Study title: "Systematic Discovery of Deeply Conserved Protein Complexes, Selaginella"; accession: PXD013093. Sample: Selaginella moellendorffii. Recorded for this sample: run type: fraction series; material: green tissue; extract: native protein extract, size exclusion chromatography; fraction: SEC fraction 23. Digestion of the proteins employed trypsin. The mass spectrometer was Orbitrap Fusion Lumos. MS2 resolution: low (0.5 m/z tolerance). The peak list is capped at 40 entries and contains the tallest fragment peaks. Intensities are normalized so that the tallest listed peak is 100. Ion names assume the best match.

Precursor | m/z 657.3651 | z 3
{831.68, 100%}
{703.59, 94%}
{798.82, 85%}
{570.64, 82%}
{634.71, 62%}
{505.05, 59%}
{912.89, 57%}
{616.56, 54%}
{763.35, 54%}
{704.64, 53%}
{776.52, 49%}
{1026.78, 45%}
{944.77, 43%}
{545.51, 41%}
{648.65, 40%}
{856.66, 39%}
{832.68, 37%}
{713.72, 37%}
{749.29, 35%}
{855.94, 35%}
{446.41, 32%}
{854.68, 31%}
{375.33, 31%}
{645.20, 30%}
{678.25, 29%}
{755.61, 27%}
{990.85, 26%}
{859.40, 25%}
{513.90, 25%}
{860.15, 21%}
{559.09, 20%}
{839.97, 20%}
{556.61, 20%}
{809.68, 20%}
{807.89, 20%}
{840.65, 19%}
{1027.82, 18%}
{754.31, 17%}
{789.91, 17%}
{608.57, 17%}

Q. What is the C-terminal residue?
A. K, lysine.

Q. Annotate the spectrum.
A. {"y3": 375.33, "y4": 446.41, "y5": 545.51, "y6": 616.56, "y7": 703.59, "y8": 831.68, "y9": 944.77, "y11 2+": 559.09, "y12 2+": 608.57, "y16 2+": 807.89, "b7": 755.61, "b8": 854.68, "b10": 1026.78, "b10 2+": 513.90, "b11 2+": 570.64, "b12 2+": 634.71, "b13 2+": 678.25, "b14 2+": 713.72, "b15 2+": 763.35, "b16 2+": 798.82, "b18 2+": 912.89, "b15-H2O 2+": 754.31, "y7 M+1": 704.64, "y8 M+1": 832.68, "b10 M+1": 1027.82}

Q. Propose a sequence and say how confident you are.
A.
- DKLPSDVVTAIQSAVADLK (confidence 99%)

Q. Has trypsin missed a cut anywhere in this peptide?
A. The number of missed sites is 1: after K2.

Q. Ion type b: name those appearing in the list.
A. b7, b8, b10, b11, b12, b13, b14, b15, b16 and b18.

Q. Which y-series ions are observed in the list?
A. y3, y4, y5, y6, y7, y8, y9, y11, y12 and y16.